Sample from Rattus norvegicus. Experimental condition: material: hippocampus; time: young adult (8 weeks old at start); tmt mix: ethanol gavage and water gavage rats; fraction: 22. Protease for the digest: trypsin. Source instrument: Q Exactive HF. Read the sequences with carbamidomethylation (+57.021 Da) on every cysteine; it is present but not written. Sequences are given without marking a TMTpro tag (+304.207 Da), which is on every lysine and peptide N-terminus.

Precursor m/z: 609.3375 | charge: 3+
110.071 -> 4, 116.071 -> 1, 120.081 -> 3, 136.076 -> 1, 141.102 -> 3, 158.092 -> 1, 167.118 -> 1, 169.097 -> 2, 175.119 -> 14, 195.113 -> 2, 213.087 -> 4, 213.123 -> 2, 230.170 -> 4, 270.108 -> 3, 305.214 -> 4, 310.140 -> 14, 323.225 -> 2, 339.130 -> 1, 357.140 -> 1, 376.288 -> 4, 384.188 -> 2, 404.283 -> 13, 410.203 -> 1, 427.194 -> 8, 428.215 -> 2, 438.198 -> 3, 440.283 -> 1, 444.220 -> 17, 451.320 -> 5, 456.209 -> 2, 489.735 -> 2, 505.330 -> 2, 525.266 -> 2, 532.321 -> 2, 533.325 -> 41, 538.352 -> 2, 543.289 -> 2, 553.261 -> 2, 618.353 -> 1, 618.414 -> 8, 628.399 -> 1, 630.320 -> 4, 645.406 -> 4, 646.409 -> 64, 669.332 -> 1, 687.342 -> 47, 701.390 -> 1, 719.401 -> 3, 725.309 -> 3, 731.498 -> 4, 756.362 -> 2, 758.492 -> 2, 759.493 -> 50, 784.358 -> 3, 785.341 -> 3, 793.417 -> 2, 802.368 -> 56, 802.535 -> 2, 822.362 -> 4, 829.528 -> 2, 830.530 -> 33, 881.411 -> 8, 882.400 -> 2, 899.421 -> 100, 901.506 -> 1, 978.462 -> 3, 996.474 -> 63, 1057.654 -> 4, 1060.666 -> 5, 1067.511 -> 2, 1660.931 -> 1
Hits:
1. VEILAPPN[+0.9840]GSVPGDR: 99%
Chemical formula: C74[13C]7H133N19[15N]2O26; Share of listed intensity explained: 89%; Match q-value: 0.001; Order taken from the database: P12-D14
What each peak is: y1+ at 175.119, y4+ at 444.220, y5+ at 543.289, y6+ at 630.320, y7+ at 687.342, y8+ at 802.368, y9+ at 899.421, y10+ at 996.474, y11+ at 1067.511, b1+ at 404.283, b2+ at 533.325, b3+ at 646.409, b4+ at 759.493, b5+ at 830.530, y1-NH3+ at 158.092, y4-NH3+ at 427.194, y7-H2O+ at 669.332, y8-H2O+ at 784.358, y8-NH3+ at 785.341, y9-H2O+ at 881.411, y9-NH3+ at 882.400, y10-H2O+ at 978.462, y10-H2O++ at 489.735, b3-H2O+ at 628.399, a1+ at 376.288, a2+ at 505.330, a3+ at 618.414, a4+ at 731.498, a5+ at 802.535, internal AP-CO at 141.102, internal PP-CO at 167.118, internal AP at 169.097, internal PP at 195.113, internal PN[+0.9840] at 213.087, internal PN[+0.9840]G at 270.108, internal PPN[+0.9840] at 310.140, internal PN[+0.9840]GS at 357.140, internal PN[+0.9840]GSV at 456.209, internal PPN[+0.9840]GSV at 553.261, cleaved tag at 305.214